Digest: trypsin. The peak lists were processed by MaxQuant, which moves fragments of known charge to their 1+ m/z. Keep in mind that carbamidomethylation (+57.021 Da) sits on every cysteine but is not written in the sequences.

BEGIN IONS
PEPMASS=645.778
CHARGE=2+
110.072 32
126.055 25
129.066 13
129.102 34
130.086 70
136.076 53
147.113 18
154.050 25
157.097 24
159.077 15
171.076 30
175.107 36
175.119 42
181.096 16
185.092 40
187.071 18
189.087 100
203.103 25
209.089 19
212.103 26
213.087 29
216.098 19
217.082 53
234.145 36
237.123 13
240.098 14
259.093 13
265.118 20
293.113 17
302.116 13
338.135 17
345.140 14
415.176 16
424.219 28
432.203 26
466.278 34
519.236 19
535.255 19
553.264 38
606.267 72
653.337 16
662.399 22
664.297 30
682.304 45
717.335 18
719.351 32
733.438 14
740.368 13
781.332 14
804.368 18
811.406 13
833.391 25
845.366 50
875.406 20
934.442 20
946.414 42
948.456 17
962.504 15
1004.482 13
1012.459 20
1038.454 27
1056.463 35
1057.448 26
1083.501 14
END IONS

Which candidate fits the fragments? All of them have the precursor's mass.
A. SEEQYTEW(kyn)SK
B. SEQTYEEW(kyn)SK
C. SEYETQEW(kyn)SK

B - SEQTYEEW(kyn)SK. Looking at matched b and y ions, we get 5 for A, 9 for B and 5 for C.

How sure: probable
Assignments: 129.102 [y(1)-18], 130.086 [y(1)-17], 136.076 [immonium Y], 147.113 [y(1)], 189.087 [a(2)], 217.082 [b(2)], 234.145 [y(2)], 345.140 [b(3)], 424.219 [y(3)], 535.255 [y(4)-18], 553.264 [y(4)], 664.297 [y(5)-18], 682.304 [y(5)], 845.366 [y(6)], 946.414 [y(7)], 1056.463 [y(8)-18], 1057.448 [y(8)-17]